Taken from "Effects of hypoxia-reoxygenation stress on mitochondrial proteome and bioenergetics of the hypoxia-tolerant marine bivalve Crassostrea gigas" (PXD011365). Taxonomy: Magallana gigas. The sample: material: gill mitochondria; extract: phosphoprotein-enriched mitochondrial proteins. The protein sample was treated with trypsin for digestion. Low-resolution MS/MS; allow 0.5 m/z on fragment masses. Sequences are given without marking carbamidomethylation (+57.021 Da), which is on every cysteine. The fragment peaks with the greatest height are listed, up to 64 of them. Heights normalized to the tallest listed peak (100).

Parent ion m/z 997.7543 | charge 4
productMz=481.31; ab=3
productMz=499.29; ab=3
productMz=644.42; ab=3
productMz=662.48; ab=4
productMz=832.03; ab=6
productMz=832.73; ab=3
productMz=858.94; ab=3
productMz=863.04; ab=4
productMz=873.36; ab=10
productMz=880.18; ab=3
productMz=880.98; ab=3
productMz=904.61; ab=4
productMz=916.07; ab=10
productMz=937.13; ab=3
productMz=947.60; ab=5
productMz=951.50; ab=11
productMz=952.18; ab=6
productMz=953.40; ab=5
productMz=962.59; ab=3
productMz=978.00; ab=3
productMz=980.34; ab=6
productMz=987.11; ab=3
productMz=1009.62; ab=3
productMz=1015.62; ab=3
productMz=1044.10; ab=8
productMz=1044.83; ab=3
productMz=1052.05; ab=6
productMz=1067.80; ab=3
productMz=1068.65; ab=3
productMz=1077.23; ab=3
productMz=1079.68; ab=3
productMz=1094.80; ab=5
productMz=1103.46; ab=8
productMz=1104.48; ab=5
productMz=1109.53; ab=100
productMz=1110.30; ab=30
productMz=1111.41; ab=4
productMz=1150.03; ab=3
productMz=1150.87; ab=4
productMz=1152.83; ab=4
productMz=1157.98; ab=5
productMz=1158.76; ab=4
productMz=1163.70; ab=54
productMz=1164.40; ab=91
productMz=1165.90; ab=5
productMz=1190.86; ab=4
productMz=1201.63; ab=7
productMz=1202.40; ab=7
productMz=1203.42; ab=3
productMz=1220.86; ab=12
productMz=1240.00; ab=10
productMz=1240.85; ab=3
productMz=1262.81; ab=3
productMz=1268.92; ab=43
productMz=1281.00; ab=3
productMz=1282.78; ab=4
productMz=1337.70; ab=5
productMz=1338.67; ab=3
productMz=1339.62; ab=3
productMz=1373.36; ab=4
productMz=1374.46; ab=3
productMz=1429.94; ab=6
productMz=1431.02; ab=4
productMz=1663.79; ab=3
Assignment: ALSGGIYPVSAILANDEVMLTIKPGEHGSTYGGN[Deamidated]PLGCK, probability 0.65 or ALSGGIYPVSAILANDEVMLTIKPGEHGSTYGGNPLGCK picked at isotope +1, probability 0.10
Either deamidation, or the instrument picked a heavier isotope.
Precursor neutral mass: 3986.988 Da
Fragment matches (first sequence): {"481.31": "b6-H2O", "499.29": "b6", "644.42": "b7-H2O", "662.48": "b7", "916.07": "y26³⁺", "951.50": "b19²⁺", "1044.10": "y20²⁺", "1109.53": "y21²⁺", "1164.40": "y33³⁺", "1220.86": "y35³⁺", "1240.00": "y36³⁺", "1268.92": "y37³⁺", "1663.79": "y32²⁺"}